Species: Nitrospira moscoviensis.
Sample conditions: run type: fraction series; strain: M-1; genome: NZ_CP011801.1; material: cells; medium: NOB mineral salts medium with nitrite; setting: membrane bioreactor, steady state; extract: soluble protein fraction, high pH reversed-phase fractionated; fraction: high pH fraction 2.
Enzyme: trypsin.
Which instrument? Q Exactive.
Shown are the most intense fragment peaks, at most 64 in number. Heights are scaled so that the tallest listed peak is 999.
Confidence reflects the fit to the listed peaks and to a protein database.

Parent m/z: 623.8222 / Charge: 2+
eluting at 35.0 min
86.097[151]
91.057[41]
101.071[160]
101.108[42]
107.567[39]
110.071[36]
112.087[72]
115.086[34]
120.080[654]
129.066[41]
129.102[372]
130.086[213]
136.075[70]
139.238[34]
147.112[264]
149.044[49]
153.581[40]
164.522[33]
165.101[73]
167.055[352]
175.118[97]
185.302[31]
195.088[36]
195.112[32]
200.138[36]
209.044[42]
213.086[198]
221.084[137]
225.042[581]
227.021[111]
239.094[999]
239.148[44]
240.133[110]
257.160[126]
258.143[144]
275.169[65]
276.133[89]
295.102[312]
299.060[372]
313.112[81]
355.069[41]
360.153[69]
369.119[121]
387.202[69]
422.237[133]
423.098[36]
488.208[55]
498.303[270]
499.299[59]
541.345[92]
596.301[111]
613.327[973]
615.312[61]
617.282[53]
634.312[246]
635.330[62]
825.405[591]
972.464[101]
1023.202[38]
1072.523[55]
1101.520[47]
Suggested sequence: RILDDPDFQK
Assignment confidence: near certain, 99%
Mods: none; Calculated mass: 1245.6354 Da; Precursor error: -4.4 ppm; Intensity explained: 54%; Protein match: Biotin carboxylase (accC, A0A0K2GCB2); Protein positions: 423-432; Species: Nitrospira moscoviensis; Observed mass: 1245.630 Da; Residues the ladder does not order: R1-D4, P6-D7
Annotation:
147.112: y1 +K
275.169: y2 +Q
422.237: y3 +F
634.312: y5 +PD
498.303: b4
613.327: b5 +D
825.405: b7 +PD
972.464: b8 +F
129.102: y1-18
130.086: y1-17
257.160: y2-18
258.143: y2-17
617.282: y5-17
1072.523: y9-18
596.301: b5-17
615.312: parent-17(2+)
213.086: DP internal
276.133: FQ internal
360.153: PDF internal
488.208: PDFQ internal
86.097: immonium L/I
101.071: immonium Q
101.108: immonium K
112.087: immonium R-17
120.080: immonium F